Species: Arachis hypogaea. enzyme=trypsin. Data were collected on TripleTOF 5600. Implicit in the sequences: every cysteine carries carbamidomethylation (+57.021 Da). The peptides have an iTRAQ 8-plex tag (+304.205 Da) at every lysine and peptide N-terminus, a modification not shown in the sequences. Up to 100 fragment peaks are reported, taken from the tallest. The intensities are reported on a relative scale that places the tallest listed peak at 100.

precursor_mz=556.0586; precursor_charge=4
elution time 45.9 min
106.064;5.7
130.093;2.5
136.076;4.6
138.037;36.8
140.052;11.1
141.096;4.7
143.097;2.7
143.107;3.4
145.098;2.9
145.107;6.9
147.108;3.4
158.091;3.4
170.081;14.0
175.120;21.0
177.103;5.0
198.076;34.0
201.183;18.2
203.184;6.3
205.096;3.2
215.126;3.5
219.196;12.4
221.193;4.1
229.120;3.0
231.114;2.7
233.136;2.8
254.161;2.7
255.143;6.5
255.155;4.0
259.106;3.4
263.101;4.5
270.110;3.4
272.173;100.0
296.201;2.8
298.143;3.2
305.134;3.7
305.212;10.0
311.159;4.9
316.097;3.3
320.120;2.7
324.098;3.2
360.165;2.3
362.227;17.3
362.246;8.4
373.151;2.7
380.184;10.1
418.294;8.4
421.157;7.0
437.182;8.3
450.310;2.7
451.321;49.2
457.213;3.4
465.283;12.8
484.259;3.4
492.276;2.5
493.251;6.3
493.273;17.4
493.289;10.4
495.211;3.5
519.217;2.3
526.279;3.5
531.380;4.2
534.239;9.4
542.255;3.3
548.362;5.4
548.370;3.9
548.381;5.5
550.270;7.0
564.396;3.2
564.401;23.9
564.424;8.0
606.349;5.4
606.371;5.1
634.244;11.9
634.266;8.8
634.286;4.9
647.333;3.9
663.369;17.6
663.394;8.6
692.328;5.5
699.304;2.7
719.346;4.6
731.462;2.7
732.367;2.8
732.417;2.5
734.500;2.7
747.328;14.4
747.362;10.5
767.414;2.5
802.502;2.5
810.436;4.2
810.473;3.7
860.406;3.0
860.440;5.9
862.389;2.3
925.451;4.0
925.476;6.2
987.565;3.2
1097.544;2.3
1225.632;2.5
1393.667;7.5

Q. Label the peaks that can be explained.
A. 451.321 = y1 +K, 564.401 = y2 +L, 734.500 = y4 +GI, 362.227 = b1 +G, 493.273 = b2 +M, 606.349 = b3 +L, 663.369 = b4 +G, 810.436 = b5 +F, 925.476 = b6 +D, 1097.544 = b8 +TA, 1225.632 = b9 +Q, 465.283 = a2, 320.120 = internal-GFD, 305.212 = tag ion

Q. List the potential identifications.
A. GMLGFDTAQFDGILK
Confidence in the match: near certain, 99%